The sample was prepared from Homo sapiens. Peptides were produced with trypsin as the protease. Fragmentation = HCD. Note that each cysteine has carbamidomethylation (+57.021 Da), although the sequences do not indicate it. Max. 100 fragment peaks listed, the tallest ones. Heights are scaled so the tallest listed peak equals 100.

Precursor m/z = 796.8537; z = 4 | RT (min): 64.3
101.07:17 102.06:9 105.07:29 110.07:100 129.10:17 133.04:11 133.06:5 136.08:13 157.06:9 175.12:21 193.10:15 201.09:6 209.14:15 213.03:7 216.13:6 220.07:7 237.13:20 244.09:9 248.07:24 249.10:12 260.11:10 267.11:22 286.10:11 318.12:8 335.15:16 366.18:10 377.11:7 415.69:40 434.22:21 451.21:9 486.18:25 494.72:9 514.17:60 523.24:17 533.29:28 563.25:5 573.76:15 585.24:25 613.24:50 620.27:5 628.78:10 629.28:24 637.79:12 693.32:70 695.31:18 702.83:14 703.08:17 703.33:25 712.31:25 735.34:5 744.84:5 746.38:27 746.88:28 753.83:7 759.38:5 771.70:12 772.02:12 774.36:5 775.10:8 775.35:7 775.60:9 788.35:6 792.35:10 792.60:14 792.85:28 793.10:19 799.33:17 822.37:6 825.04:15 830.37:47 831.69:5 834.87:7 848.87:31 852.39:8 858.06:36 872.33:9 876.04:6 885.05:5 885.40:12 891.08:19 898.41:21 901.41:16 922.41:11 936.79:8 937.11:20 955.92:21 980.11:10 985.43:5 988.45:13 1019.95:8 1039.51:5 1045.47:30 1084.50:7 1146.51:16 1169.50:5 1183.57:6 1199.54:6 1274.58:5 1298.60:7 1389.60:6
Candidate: SCEHVVCPRPQSCVVDQTGSAHCVVCR
Posterior probability: 0.99
Modifications: only the fixed ones | Chemical formula: C126H206N44O43S5 | Monoisotopic mass: 3183.3889 Da | Precursor error: -1.0 ppm | Matched intensity: 78% | Bonds covered: 22 of 26 | Protein: Follistatin-related protein 3 (FSTL3, O95633) | Order taken from the database: P8-R9, P10-C13
Matched peaks: H immonium = 110.07; y5 = 693.32; b4 = 514.17; b5 = 613.24; y6 = 830.37; y6²⁺ = 415.69; y22³⁺ = 858.06; b14²⁺ = 848.87; y9 = 1045.47; y4 = 533.29; parent-NH3⁴⁺ iso1 = 792.85; y24⁴⁺ iso2 = 703.33; b6 = 712.31; a4 = 486.18; a5 = 585.24; y11-NH3²⁺ = 629.28; b2 = 248.07; EH internal = 267.11; b16²⁺ = 955.92; y3 = 434.22; y1 = 175.12; b15²⁺ = 898.41; HV internal = 237.13; parent-NH3⁴⁺ iso2 = 793.10; y23³⁺ = 891.08; y12²⁺ = 695.31; b13²⁺ = 799.33; Q immonium = 101.07; y9²⁺ = 523.24; y24⁴⁺ iso1 = 703.08; y2 = 335.15; y7 = 901.41; y10 = 1146.51; y21³⁺ = 825.04; y10²⁺ = 573.76; HV-CO internal = 209.14; parent-NH3⁴⁺ = 792.60; y24⁴⁺ = 702.83; y8 = 988.45; y11²⁺ = 637.79; EH-H2O internal = 249.10; y20³⁺ = 771.70; C(cam) immonium = 133.04; VC internal = 260.11; parent-H2O⁴⁺ = 792.35; EHV internal = 366.18; y11-H2O²⁺ = 628.78; y7²⁺ = 451.21; b7 = 872.33; y26⁴⁺ iso2 = 775.60; E immonium = 102.06; y8²⁺ = 494.72; DQ internal = 244.09; b17²⁺ = 1019.95; y26⁴⁺ = 775.10; y2-NH3 = 318.12; b3 = 377.11; a2 = 220.07; y26⁴⁺ iso1 = 775.35; y12 = 1389.60; y11 = 1274.58; b21-NH3²⁺ = 1169.50; b9²⁺ = 563.25; y13²⁺ = 744.84